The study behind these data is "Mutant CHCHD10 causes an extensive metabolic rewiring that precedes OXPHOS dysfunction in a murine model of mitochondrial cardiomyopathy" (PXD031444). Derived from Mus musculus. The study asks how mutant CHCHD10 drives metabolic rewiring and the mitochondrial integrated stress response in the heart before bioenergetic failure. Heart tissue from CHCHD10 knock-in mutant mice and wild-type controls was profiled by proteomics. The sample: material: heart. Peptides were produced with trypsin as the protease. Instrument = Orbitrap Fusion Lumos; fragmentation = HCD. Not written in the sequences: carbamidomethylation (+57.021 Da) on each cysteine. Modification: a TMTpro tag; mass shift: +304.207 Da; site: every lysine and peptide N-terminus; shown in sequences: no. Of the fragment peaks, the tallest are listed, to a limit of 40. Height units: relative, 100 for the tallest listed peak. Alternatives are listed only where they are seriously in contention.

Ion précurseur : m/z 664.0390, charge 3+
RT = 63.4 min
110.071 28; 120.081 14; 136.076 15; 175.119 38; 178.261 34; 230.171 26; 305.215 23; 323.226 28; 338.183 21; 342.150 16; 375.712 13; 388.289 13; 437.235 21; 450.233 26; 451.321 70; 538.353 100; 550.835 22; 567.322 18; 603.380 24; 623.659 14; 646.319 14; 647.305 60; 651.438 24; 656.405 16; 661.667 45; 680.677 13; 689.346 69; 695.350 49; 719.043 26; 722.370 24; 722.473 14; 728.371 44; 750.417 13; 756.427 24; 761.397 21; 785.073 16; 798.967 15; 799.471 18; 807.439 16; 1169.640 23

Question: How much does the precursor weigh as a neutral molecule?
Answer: 1989.095 Da = 3 × (m/z − 1.00728).

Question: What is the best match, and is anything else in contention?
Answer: NLAM[Oxidation]GVNLTSMSK
Confidence: 99%
Next best: none

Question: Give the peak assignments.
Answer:
- cleaved tag, 305.215
- y1, 451.321
- y2, 538.353
- b3, 603.380
- b4, 750.417
- y4, 756.427
- b5, 807.439

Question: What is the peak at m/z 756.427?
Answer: The ion observed at m/z 756.427 is y4. It represents the last 4 residues (SMSK), charge 1+.